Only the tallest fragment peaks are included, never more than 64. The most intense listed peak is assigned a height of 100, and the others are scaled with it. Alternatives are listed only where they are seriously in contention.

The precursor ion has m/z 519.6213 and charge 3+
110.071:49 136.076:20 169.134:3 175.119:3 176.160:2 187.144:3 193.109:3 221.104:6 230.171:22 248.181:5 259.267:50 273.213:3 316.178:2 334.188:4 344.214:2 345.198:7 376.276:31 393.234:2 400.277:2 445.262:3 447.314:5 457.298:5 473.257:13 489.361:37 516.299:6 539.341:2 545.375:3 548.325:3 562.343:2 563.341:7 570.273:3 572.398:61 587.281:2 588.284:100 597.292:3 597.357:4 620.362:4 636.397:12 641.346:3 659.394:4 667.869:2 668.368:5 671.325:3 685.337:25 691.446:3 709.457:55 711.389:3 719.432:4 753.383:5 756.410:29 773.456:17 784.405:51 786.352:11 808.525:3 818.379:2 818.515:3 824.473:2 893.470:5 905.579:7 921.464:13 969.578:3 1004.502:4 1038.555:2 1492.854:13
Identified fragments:
y1 +K[TMT6plex]	376.276
y2 +L	489.361
y3 +M[Oxidation]	636.397
y4 +H	773.456
y6 +PV	969.578
b1 +[TMT6plex]-D	345.198
b2 +Q	473.257
b3 +D	588.284
b4 +P	685.337
b5 +V	784.405
b6 +H	921.464
y3-CH4SO	572.398
y4-CH4SO	709.457
y5-CH4SO	808.525
y6-CH4SO	905.579
b3-H2O	570.273
b7-CH4SO	1004.502
a2	445.262
a5	756.410
a6	893.470
internal PVH	334.188
imm. H	110.071
cleaved tag	230.171
Likeliest peptide: [TMT6plex]-DQDPVHM[Oxidation]LK[TMT6plex]
ID confidence: 0.99
Next best: none in contention
Formula: C62[13C]8H115N15[15N]2O20S
Calculated monoisotopic mass: 1555.8434 Da
Intensity explained: 72%
Cleavages seen: 8 of 8
Source protein: Putative acyl--CoA ligase YdaB (ydaB, P96575)
Protein's organism: Bacillus subtilis
Measured neutral mass: 1555.842 Da

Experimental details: Species of origin: Bacillus subtilis PY79. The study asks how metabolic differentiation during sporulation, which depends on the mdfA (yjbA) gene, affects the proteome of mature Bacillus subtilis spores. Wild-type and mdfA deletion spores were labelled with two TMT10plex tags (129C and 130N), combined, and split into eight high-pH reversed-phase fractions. Cleavage enzyme: trypsin. Note that the instrument was Orbitrap Fusion.